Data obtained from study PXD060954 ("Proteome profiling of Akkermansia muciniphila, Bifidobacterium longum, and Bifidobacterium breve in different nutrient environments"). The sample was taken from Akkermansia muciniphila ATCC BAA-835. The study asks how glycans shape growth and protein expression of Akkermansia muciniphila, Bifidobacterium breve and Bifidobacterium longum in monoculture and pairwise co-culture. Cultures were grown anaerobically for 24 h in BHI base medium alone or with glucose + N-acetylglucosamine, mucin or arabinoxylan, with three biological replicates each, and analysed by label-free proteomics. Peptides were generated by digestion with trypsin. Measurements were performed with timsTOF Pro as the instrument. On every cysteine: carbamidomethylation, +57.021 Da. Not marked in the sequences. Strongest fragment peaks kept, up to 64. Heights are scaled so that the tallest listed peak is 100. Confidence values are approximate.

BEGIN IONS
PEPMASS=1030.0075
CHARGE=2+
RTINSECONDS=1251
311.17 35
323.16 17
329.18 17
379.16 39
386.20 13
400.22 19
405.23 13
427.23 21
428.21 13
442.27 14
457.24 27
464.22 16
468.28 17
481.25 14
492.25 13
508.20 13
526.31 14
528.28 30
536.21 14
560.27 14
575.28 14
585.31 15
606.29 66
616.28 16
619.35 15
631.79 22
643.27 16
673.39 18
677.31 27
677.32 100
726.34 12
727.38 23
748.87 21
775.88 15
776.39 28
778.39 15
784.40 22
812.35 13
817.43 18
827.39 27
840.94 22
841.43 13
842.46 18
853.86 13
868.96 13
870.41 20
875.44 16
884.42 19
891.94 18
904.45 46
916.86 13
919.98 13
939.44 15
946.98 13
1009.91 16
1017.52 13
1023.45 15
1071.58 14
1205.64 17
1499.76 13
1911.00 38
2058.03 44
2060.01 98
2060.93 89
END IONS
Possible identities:
1. IQANNANTGTGIGAVAGGLTGAM (prob. 90%)
PTMs: none; Molecular formula: C84H143N27O31S; Bonds covered: 10 of 22; Protein: 17 kDa surface antigen (Amuc_1310, B2URP9); Neutral mass: 2058.000 Da; Peptide ends: one end was not made by the enzyme
Fragment annotation: 329.18 (internal GTGI), 379.16 (y_4), 427.23 (b_4), 492.25 (y_5), 606.29 (y_7), 677.32 (y_8), 726.34 (b_7), 776.39 (y_9), 827.39 (b_8), 884.42 (b_9), 904.45 (y_11)